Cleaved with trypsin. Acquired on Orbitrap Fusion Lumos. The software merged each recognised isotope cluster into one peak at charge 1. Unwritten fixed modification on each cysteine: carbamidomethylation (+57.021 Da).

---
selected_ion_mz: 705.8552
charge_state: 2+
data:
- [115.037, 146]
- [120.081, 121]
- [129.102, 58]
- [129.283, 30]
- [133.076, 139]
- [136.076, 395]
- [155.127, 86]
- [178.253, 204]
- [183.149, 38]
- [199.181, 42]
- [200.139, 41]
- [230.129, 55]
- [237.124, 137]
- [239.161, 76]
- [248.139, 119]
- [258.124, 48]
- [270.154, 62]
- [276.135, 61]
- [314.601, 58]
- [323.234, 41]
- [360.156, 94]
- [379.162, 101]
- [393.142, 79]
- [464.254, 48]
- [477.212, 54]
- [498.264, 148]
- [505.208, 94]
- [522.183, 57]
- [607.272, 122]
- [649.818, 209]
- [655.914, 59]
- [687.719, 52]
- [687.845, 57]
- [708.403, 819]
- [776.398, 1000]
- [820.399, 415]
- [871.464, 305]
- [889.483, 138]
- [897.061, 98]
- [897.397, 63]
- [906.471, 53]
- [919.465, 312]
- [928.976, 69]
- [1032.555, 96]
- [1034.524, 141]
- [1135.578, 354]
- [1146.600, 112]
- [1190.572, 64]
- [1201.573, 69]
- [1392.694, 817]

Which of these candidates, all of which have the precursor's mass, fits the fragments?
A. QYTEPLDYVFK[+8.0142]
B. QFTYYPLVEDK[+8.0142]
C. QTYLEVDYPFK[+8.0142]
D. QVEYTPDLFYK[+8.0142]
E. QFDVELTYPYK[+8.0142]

Choice B (QFTYYPLVEDK[+8.0142]).

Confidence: near certain, 99%
Ions assigned:
120.081,imm F
136.076,imm Y
155.127,y1
248.139,a2
258.124,b2-H2O
270.154,y2
276.135,b2
360.156,b3-NH3
498.264,y4
708.403,y6
871.464,y7
1034.524,y8
1135.578,y9